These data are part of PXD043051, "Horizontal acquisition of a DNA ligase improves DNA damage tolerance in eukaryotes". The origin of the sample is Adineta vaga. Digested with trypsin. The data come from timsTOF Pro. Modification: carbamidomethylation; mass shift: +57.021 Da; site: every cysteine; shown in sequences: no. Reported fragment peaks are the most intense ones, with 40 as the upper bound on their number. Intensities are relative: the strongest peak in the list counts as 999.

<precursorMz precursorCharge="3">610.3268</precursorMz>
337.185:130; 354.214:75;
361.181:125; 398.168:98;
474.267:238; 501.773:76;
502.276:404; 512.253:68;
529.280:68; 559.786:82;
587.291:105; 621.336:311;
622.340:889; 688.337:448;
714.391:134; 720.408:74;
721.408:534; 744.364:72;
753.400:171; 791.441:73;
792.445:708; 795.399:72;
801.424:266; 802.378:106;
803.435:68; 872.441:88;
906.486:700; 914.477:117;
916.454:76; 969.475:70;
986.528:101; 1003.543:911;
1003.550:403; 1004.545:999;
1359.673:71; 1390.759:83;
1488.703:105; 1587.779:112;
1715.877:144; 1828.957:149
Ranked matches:
1. IKVEEAMNILTSHSTR (90%)
Elemental formula: C77H133N23O26S
Monoisotopic mass: 1827.9513 Da
Bond coverage: 7 of 15
Precursor neutral mass: 1827.959 Da
Ions assigned: 587.29 is y5 | 688.34 is y6 | 801.42 is b7 | 1359.67 is y12 | 1488.70 is y13 | 1587.78 is y14 | 1715.88 is y15 | 1828.96 is prec
Probably co-isolated: VDPNAVFLGER, 2+, precursor 608.82. Ions: 361.18 is y3 | 474.27 is y4 | 621.34 is y5 | 720.41 is y6 | 791.44 is y7